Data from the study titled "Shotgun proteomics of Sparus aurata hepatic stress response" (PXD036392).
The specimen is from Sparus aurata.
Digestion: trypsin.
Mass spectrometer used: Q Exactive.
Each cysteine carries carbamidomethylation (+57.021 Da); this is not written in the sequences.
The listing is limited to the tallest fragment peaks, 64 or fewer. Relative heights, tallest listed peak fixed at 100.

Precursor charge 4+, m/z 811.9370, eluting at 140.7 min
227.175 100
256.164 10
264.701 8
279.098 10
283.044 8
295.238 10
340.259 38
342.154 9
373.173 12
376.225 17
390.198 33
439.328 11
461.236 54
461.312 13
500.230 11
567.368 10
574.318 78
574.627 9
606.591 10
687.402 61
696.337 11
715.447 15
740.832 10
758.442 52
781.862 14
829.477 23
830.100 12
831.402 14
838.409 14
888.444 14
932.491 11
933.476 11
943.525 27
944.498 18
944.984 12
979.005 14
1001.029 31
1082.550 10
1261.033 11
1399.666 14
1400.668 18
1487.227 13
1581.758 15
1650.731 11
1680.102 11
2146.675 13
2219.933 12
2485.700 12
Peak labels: 390.198 (y3 +NEK); 461.236 (y4 +A); 574.318 (y5 +I); 687.402 (y6 +I); 758.442 (y7 +A); 829.477 (y8 +A); 943.525 (y9 +N); 227.175 (b2 +LL); 340.259 (b3 +I); 439.328 (b4 +V); 1001.029 (b17++); 373.173 (y3-NH3); 979.005 (y19-H2O++); 256.164 (internal AAI); 376.225 (internal IVY)
Assignment: LLIVYPWTQRHFAGFGNISTNAAIIANEK
Confidence: 0.90
Modifications: none; Formula: C151H230N40O40; Theoretical neutral mass: 3243.7193 Da; Bonds covered: 11 of 28; Taxon: Sparus aurata